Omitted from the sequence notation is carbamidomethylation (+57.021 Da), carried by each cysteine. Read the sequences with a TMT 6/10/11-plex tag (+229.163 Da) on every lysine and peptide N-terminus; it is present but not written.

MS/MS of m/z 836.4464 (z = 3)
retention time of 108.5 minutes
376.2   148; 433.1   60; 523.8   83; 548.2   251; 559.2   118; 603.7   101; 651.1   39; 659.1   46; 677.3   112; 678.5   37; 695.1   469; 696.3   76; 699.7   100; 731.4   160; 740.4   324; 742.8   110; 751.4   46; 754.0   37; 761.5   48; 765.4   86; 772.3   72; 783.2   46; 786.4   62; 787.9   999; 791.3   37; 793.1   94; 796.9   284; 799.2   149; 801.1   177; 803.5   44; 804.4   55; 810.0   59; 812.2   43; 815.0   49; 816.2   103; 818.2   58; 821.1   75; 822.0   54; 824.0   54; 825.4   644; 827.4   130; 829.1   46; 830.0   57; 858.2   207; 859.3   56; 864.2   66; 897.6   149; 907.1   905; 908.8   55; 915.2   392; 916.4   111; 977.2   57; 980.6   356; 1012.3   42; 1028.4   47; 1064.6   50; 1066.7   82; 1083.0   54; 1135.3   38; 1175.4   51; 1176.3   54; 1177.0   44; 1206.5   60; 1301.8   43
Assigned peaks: 376.2 -> y1, 433.1 -> y2, 548.2 -> y3, 695.1 -> y4, 858.2 -> y5, 915.2 -> y6, 1028.4 -> y7, 651.1 -> y10++, 765.4 -> b5, 1064.6 -> b8, 1206.5 -> b10, 603.7 -> b10++, 740.4 -> b13++, 796.9 -> b14++, 825.4 -> b15++, 907.1 -> b16++, 980.6 -> b17++, 1066.7 -> b19++, 677.3 -> y4-H2O, 731.4 -> b13-H2O++, 787.9 -> b14-H2O++, 678.5 -> y4-H2O iso1, 696.3 -> y4 iso1, 859.3 -> y5 iso1, 916.4 -> y6 iso1
Shortlist: {"YVAAMVLSAAGDTLGYFN(+0.98)GK": "95%"}
Mass error: -0.4 ppm; Matched intensity: 69%; Backbone bonds with an ion: 10 of 19; Taxon: Mus musculus; Measured neutral mass: 2506.317 Da

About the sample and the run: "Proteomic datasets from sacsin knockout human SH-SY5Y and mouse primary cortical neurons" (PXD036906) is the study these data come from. The sample derives from Mus musculus. Enzyme: trypsin. Fragmentation was carried out by CID. MS2 resolution: low (0.5 m/z tolerance).